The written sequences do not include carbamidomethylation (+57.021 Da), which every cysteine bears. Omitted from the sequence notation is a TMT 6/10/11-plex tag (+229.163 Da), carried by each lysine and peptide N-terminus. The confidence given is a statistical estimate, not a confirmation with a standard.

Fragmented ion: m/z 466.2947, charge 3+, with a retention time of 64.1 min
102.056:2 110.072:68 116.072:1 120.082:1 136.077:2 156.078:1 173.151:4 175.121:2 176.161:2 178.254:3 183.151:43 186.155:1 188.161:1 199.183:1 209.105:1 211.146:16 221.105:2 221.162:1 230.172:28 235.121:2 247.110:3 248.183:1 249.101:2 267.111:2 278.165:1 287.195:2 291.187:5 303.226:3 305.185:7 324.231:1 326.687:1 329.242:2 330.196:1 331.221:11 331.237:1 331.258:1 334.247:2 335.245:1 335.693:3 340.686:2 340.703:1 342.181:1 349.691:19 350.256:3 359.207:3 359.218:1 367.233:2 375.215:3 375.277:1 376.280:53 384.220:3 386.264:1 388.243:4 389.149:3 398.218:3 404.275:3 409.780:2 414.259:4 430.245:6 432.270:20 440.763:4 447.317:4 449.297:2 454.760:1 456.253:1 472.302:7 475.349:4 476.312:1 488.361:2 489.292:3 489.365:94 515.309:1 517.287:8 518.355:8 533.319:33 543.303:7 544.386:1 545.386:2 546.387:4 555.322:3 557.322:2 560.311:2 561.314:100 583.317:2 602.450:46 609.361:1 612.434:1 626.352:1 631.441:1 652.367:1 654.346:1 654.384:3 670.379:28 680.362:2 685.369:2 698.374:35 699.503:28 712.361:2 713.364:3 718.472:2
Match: TTEHPLLK (confidence 0.99)
Modified residues: only the fixed ones | Elemental formula: C58[13C]8H111N13[15N]2O17 | Theoretical neutral mass: 1395.8491 Da | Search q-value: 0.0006 | From protein: [methyl-Co(III) glycine betaine-specific corrinoid protein]--tetrahydrofolate methyltransferase (mtgA, Q24SP6) | Residues: 297-304 | Neutral mass: 1395.862 Da | Order not fixed by the main ion series: none
Peak labels: 376.280 y1 +K; 489.365 y2 +L; 602.450 y3 +L; 699.503 y4 +P; 350.256 y4^2+; 331.221 b1 +T; 432.270 b2 +T; 561.314 b3 +E; 698.374 b4 +H; 349.691 b4^2+; 398.218 b5^2+ +P; 454.760 b6^2+ +L; 414.259 b2-H2O; 543.303 b3-H2O; 680.362 b4-H2O; 340.686 b4-H2O^2+; 303.226 a1; 404.275 a2; 533.319 a3; 670.379 a4; 183.151 internal-PL-CO; 211.146 internal-PL; 235.121 internal-HP; 249.101 internal-EH-H2O; 267.111 internal-EH; 324.231 internal-PLL; 102.056 E immonium; 110.072 H immonium; 230.172 whole tag

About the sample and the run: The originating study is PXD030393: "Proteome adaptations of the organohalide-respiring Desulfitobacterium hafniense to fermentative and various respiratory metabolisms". The biological material was derived from Desulfitobacterium hafniense DCB-2. Experimental condition: strain: DCB-2; material: cells; extract: OFF-Gel peptide fraction; fraction: 09. The digestion used trypsin. MS2 spectra: HCD, acquired on Orbitrap Fusion Lumos.